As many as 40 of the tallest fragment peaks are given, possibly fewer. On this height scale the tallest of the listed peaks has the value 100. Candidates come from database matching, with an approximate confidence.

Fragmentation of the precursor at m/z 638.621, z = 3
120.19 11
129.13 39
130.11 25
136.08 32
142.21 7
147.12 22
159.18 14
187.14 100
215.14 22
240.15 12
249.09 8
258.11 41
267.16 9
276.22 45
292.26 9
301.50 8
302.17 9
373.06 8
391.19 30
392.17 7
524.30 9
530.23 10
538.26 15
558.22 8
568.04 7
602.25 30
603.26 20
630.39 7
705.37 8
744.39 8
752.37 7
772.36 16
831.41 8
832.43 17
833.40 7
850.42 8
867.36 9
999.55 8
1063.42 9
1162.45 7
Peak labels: y(1) 147.12 | y(2) 276.22 | y(3) 391.19 | y(4) 538.26 | y(6) 752.37 | y(7) 867.36 | b(2) 215.14 | b(6) 772.36 | b(8)(2+) 524.30 | b(9) 1162.45 | y(1)-18 129.13 | y(2)-18 258.11 | b(10)-18(2+) 630.39 | a(2) 187.14 | a(6) 744.39 | immonium F 120.19 | immonium Y 136.08 | y(3) M+1 392.17
Shortlist:
1. DVYKEHFQDDVFN[Deamidated]EK, 99%
Modifications: deamidation on N13 | Elemental formula: C86H120N20O30 | Theoretical neutral mass: 1912.8479 Da | Explained intensity: 63% | Species: Homo sapiens

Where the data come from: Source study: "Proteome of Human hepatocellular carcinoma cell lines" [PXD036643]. The sample comes from Homo sapiens. Digestion was done with trypsin. Instrument: Q Exactive HF, HCD. Fragment masses are of low resolution, good to about 0.5 m/z.